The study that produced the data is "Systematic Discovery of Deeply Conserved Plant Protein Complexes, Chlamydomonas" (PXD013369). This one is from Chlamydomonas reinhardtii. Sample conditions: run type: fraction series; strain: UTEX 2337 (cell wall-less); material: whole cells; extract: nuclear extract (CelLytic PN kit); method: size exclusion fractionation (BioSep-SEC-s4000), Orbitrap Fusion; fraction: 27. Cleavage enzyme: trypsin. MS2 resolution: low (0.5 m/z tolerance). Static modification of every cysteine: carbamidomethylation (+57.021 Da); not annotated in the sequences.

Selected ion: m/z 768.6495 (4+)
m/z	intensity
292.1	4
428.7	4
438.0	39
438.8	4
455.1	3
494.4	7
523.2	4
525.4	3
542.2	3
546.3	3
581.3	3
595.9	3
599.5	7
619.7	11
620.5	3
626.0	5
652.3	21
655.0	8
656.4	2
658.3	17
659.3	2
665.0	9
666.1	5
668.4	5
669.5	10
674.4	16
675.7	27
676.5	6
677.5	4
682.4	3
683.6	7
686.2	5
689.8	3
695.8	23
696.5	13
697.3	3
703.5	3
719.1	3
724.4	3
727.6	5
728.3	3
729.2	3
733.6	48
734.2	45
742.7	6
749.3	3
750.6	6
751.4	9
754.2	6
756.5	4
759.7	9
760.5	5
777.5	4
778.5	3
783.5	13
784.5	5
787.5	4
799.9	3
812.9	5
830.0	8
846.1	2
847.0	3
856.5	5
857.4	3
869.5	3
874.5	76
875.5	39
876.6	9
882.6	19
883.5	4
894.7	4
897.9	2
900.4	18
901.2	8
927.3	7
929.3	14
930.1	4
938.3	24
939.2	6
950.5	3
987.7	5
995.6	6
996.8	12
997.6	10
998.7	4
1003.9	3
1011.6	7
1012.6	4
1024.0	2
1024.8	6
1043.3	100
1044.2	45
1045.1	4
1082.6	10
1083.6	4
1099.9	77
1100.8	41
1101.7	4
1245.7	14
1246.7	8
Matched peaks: 777.5 [y7] | 874.5 [y8] | 987.7 [y9] | 734.2 [y20+++] | 938.3 [b18++] | 1043.3 [b20++] | 1099.9 [b21++] | 733.6 [b21+++] | 1082.6 [y10-H2O] | 929.3 [b18-H2O++] | 658.3 [b19+++ or y6-H2O] | 778.5 [y7 iso1] | 875.5 [y8 iso1] | 1083.6 [y10-H2O iso1]
Candidate sequences: {"LYSAGGKPVFSHGEVEESPLLPTGPEVFK": "fairly confident, 90%"}
Modified residues: none
Elemental formula: C142H215N33O43
Calculated monoisotopic mass: 3070.5652 Da
Explained intensity: 42%
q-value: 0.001
From protein: Cupin type-2 domain-containing protein (CHLRE_06g290000v5, A0A2K3DQ72)
Taxon: Chlamydomonas reinhardtii
Residues whose order the peaks leave open: L1-V9, F10-S18, P19-L20, T23-K29